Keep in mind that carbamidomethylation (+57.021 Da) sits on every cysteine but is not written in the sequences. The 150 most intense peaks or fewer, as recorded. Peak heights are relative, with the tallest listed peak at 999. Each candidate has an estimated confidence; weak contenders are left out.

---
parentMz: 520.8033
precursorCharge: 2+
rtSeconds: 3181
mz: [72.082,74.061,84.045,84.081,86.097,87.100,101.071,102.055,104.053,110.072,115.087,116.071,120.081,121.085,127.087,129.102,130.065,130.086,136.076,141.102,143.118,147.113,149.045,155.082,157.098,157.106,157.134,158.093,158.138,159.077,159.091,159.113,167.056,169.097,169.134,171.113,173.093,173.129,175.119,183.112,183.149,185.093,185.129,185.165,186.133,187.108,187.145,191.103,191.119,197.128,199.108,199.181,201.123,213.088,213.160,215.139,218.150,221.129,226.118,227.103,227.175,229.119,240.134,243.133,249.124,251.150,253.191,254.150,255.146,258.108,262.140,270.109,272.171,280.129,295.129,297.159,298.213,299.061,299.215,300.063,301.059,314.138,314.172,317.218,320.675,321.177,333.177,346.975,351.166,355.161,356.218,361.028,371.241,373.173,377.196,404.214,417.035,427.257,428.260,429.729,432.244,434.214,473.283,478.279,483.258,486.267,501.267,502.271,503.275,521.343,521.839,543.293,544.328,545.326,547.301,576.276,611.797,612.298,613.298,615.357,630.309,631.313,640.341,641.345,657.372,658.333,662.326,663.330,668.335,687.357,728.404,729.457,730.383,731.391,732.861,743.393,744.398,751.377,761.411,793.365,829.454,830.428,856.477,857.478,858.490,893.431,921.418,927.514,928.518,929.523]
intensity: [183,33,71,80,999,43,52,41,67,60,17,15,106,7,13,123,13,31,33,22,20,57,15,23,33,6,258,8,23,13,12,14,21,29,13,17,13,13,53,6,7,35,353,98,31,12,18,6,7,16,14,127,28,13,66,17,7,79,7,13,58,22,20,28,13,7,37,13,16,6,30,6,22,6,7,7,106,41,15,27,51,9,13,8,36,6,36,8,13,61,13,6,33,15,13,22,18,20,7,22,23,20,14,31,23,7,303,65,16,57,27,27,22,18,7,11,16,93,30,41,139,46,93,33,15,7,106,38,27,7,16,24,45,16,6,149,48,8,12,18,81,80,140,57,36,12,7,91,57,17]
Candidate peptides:
1) IALIEPAADK 99%
PTMs: none
Chemical formula: C47H81N11O15
Calculated mass: 1039.5914 Da
Explained intensity: 59%
Cleavages seen: 9 of 9
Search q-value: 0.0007
Fragment matches: 147.113: y_1 +K; 262.140: y_2 +D; 333.177: y_3 +A; 404.214: y_4 +A; 501.267: y_5 +P; 630.309: y_6 +E; 743.393: y_7 +I; 856.477: y_8 +L; 927.514: y_9 +A; 185.129: b_2 +IA; 298.213: b_3 +L; 129.102: y_1-H2O; 130.086: y_1-NH3; 483.258: y_5-H2O; 612.298: y_6-H2O; 157.134: a_2; 141.102: internal-PA-CO; 169.097: internal-PA; 199.108: internal-EP-CO; 199.181: internal-LI-CO; 215.139: internal-IE-CO; 227.103: internal-EP; 227.175: internal-LI; 240.134: internal-PAA; 243.133: internal-IE; 258.108: internal-AAD; 355.161: internal-PAAD; 356.218: internal-LIE; 427.257: internal-ALIE; 84.045: immonium E-H2O; 84.081: immonium K-NH3; 86.097: immonium L/I; 102.055: immonium E; 87.100: immonium L/I M+1; 158.138: a_2 M+1; 186.133: b_2 M+1; 299.215: b_3 M+1; 428.260: internal-ALIE M+1; 502.271: y_5 M+1; 503.275: y_5 M+2; 613.298: y_6-H2O M+1; 631.313: y_6 M+1; 744.398: y_7 M+1; 857.478: y_8 M+1; 928.518: y_9 M+1; 929.523: y_9 M+2

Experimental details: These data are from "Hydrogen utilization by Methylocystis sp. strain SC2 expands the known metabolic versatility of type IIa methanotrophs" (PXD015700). The sample was obtained from Methylocystis hydrogenophila. Sample details: strain: SC2; material: cells. Peptides were generated by digestion with trypsin. MS/MS acquired on Q Exactive.